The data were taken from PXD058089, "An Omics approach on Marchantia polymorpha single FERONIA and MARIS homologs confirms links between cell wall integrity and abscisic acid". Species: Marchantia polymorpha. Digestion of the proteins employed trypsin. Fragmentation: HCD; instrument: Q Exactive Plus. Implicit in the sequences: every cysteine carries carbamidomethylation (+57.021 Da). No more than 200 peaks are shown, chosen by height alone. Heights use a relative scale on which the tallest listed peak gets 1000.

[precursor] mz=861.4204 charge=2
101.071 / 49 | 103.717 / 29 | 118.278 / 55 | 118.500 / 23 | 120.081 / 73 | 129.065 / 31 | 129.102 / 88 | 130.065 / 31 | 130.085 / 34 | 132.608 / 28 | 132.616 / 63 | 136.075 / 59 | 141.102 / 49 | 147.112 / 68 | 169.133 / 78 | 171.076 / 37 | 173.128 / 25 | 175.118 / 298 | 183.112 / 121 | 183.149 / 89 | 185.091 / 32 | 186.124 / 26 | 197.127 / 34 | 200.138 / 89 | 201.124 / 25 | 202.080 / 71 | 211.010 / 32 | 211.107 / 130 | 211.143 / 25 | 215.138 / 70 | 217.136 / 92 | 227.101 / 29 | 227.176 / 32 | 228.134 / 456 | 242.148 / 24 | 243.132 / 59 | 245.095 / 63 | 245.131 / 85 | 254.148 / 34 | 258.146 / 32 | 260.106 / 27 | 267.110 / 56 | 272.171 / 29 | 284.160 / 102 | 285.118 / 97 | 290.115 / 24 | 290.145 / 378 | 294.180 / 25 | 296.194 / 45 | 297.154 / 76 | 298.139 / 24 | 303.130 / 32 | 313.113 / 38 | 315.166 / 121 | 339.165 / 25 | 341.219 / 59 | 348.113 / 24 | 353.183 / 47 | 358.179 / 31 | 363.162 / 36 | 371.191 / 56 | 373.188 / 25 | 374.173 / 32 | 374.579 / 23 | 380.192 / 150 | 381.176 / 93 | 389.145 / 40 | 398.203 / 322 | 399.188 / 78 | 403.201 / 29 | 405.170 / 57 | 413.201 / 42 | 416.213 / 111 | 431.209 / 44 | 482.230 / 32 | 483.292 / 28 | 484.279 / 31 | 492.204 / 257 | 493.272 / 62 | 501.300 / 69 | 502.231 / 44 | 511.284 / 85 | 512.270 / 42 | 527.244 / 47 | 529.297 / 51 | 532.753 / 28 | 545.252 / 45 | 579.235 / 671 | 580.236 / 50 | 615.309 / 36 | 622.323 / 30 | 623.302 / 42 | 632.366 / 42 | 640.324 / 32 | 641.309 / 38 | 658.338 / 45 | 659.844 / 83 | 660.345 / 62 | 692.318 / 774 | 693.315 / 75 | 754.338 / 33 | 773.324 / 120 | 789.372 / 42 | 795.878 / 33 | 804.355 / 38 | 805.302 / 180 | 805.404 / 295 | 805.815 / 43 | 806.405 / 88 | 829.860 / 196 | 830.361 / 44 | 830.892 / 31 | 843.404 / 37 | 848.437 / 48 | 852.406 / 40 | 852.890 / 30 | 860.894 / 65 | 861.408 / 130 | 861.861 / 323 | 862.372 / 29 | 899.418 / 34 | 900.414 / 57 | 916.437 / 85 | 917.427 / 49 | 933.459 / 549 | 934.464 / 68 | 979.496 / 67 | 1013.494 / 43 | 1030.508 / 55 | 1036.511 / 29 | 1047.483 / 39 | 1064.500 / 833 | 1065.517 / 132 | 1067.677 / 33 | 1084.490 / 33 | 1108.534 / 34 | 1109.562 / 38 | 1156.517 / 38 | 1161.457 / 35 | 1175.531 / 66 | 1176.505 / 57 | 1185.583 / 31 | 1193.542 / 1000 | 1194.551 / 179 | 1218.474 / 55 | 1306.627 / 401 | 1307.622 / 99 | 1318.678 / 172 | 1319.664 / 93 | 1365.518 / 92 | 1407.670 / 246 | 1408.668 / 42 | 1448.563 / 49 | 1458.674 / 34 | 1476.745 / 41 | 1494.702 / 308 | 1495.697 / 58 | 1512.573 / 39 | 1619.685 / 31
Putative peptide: LNSTLEMQILSSDDR, confident
Monoisotopic mass: 1720.8302 Da | Bond coverage: 13 of 14 | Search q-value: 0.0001 | Protein: Importin N-terminal domain-containing protein (AXG93_369s1380, A0A176VSM4) | Location: 560-574
Assigned peaks: y1 (175.12), y2 (290.15), y3 (405.17), y4 (492.20), y5 (579.24), y6 (692.32), y7 (805.40), y7²⁺ (403.20), y8 (933.46), y9 (1064.50), y9²⁺ (532.75), y10 (1193.54), y11 (1306.63), y12 (1407.67), y13 (1494.70), b2 (228.13), b3 (315.17), b4 (416.21), b5 (529.30), b6 (658.34), b7 (789.37), b8 (917.43), y8-NH3 (916.44), y9-NH3 (1047.48), y10-H2O (1175.53), y10-NH3 (1176.51), y14-H2O²⁺ (795.88), b2-NH3 (211.11), b3-H2O (297.15), b3-NH3 (298.14), b4-H2O (398.20), b4-NH3 (399.19), b5-H2O (511.28), b5-NH3 (512.27), b6-H2O (640.32), b6-NH3 (641.31), b8-H2O (899.42), b8-NH3 (900.41), b9-NH3 (1013.49), a2 (200.14), a5 (501.30), p-H2O²⁺ (852.41), internal LS-CO (173.13), internal LS-H2O (183.11), internal TL-H2O (197.13), internal LS (201.12), internal NS (202.08), internal TL (215.14), internal IL (227.18), internal QI (242.15), internal LE (243.13), internal MQ (260.11), internal NST-H2O (285.12), internal NST (303.13), internal MQI (373.19), internal LEM (374.17), internal EMQ (389.15), internal STLE (431.21), internal LEMQ (502.23), immonium Q (101.07), y5 isotope (580.24), y6 isotope (693.32), y7 isotope (806.41), y8 isotope (934.46), y10 isotope (1194.55), y11 isotope (1307.62), y12 isotope (1408.67), y13 isotope (1495.70)